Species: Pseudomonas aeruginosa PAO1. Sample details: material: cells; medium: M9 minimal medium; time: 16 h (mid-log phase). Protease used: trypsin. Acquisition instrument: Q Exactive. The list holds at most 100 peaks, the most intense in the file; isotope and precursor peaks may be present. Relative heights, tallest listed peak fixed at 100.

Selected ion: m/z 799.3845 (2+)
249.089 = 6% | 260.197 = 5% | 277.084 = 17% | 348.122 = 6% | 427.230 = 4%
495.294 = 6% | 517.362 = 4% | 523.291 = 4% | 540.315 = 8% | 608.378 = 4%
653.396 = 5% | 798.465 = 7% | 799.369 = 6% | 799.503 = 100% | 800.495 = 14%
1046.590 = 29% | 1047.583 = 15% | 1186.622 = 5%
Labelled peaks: 260.197 is y2 +IK, 1046.590 is y9, 277.084 is b2 +M(ox)E, 348.122 is b3 +A, 249.089 is a2
Suggested sequence: M(ox)EAGM(ox)PESFNVLIK
Chance of being right: 90%
Competing matches: none close
Elemental formula: C69H112N16O23S2
Calculated mass: 1596.7528 Da
Precursor mass error: +1.1 ppm
Share of listed intensity explained: 25%
Cleavages seen: 4 of 13
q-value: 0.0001
Precursor neutral mass: 1596.754 Da
Stretches of unproven order: M1-E2, G4-M5, P6-L12, I13-K14